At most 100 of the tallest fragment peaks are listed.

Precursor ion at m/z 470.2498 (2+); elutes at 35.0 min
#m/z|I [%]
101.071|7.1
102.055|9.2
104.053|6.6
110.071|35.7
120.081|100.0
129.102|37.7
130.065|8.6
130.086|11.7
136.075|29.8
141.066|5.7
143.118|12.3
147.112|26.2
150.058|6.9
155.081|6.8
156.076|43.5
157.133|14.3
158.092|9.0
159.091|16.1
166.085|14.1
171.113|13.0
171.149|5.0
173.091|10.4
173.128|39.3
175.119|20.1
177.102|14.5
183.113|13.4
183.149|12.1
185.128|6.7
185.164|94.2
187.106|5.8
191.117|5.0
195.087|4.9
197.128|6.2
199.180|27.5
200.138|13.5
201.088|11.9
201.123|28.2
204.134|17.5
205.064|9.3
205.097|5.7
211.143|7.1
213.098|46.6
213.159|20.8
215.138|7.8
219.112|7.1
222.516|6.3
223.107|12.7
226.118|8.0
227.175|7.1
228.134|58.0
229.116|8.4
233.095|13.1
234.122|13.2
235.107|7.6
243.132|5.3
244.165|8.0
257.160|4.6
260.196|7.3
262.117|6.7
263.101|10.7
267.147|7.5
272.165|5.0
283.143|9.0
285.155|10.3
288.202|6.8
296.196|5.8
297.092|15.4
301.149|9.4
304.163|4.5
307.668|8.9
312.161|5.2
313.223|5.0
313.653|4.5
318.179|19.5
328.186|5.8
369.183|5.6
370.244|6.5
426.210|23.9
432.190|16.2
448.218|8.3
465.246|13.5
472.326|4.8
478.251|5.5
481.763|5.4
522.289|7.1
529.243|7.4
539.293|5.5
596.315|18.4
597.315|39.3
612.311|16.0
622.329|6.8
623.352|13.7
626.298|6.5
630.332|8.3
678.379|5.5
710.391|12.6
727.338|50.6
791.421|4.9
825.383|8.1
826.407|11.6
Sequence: LVDFFNGK - confident, 99%
Modifications: none
Monoisotopic mass: 938.4862 Da
Matched intensity: 31%
Bonds covered: 7 of 7
From protein: Heat shock 70 kDa protein 3 (HSP70-3, O65719)
Location: 356-363
Protein's organism: Arabidopsis thaliana
Observed mass: 938.485 Da
Termini: one end was not made by the enzyme
Stretches of unproven order: none
Peak labels: 120.081 -> imm F, 129.102 -> y1-H2O, 130.086 -> y1-NH3, 147.112 -> y1, 185.164 -> a2, 187.106 -> y2-NH3, 204.134 -> y2, 213.159 -> b2, 301.149 -> y3-NH3, 318.179 -> y3, 328.186 -> b3, 448.218 -> y4-NH3, 465.246 -> y4, 612.311 -> y5, 622.329 -> b5, 727.338 -> y6, 826.407 -> y7

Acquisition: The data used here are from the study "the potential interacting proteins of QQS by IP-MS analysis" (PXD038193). Sample source (organism): Arabidopsis thaliana. Conditions of this sample: material: anthers; time: flower stage 12-15; genotype: QQS overexpression (35S:QQS-Flag); extract: anti-FLAG immunoprecipitation. Digestion of the proteins employed trypsin. These are HCD spectra acquired on LTQ.